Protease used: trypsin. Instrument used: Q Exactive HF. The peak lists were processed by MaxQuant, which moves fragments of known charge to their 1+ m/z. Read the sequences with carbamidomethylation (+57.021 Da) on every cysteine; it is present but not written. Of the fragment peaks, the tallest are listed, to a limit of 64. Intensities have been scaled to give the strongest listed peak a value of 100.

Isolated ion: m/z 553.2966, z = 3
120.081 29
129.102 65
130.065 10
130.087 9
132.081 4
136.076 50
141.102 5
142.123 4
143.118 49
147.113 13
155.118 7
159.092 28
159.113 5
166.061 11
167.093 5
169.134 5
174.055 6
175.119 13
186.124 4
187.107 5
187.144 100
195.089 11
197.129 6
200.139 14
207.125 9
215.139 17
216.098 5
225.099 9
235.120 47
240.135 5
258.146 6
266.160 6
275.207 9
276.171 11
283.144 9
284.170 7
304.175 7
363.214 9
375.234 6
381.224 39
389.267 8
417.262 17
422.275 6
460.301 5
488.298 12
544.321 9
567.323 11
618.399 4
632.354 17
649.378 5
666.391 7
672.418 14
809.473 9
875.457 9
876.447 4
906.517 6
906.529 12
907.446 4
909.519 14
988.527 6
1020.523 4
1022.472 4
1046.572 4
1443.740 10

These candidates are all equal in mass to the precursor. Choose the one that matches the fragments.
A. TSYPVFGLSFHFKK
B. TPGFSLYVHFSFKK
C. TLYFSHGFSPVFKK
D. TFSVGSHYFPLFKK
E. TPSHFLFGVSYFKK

C, sequence TLYFSHGFSPVFKK.

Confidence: 0.99
Fragment matches:
147.113,y1
275.207,y2
422.275,y3
618.399,y5
909.519,y8
1046.572,y9
1443.740,y12
215.139,b2
129.102,y1-H2O
130.087,y1-NH3
197.129,b2-H2O
1022.472,b9-H2O
187.144,a2
120.081,F immonium
136.076,Y immonium